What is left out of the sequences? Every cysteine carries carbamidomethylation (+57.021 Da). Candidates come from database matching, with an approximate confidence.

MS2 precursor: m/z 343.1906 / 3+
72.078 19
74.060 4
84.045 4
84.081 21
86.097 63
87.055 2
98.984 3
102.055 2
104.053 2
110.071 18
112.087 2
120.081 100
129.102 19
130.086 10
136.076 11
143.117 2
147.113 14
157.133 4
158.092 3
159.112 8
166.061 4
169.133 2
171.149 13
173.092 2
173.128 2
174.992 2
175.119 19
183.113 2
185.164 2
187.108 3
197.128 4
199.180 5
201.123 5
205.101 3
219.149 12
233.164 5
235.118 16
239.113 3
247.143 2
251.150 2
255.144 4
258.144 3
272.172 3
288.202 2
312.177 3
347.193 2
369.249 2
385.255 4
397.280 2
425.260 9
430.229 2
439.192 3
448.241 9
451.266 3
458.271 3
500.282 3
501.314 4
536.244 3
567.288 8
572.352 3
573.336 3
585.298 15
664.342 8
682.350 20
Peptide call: FVVPHTAEK (0.99)
Calculated mass: 1026.5498 Da
Precursor error: +0.1 ppm
Explained intensity: 57%
Cleavages seen: 6 of 8
Protein match: Ovule protein (G4V6T7)
Taxon: Schistosoma mansoni
Order taken from the database: F1-V2, A7-E8
What each peak is: {"y1(2+)": 74.060, "imm(E-H2O)": 84.045, "imm(K-NH3)": 84.081, "imm(E)": 102.055, "imm(H)": 110.071, "imm(F)": 120.081, "y1-H2O": 129.102, "y1-NH3": 130.086, "y1": 147.113, "internal-VP-CO": 169.133, "internal-TA": 173.092, "internal-VP": 197.128, "a2": 219.149, "internal-PH": 235.118, "internal-HT": 239.113, "b2": 247.143, "y2-H2O": 258.144, "y3": 347.193, "y4-H2O": 430.229, "internal-HTAE": 439.192, "y4": 448.241, "internal-PHTAE": 536.244, "y5-H2O": 567.288, "y5": 585.298, "y6-H2O": 664.342, "y6": 682.350}

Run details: Origin (species): Schistosoma mansoni. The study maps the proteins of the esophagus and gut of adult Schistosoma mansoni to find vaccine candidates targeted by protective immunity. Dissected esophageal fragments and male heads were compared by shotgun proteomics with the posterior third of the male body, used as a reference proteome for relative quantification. Recorded for this sample: material: male head; time: adult, 45 days after mouse infection; sex: male. Protease: trypsin.